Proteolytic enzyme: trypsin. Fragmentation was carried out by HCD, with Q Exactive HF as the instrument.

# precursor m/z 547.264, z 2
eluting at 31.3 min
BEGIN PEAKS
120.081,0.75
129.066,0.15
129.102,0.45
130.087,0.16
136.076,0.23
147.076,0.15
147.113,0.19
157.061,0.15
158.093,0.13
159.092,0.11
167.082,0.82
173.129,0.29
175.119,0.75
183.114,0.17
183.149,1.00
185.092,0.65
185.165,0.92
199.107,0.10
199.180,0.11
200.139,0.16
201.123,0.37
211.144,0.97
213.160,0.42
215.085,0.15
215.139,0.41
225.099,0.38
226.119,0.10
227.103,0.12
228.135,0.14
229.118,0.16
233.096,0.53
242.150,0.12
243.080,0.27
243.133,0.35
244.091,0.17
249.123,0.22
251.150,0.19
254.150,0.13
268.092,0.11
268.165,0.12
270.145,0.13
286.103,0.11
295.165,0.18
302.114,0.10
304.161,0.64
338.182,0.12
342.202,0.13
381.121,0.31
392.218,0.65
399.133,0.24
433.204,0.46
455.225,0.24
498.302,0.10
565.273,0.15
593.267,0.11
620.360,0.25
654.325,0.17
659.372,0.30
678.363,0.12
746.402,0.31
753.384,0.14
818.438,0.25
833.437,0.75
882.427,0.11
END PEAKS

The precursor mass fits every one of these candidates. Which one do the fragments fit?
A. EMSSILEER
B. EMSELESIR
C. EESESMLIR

A, EMSSILEER. Matches (b and y ions) = 6 for A, 3 for B and 1 for C.

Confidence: very strong
Interpreted peaks: 158.093: y1-NH3, 175.119: y1, 233.096: a2, 243.080: b2-H2O, 304.161: y2, 433.204: y3, 659.372: y5, 746.402: y6, 833.437: y7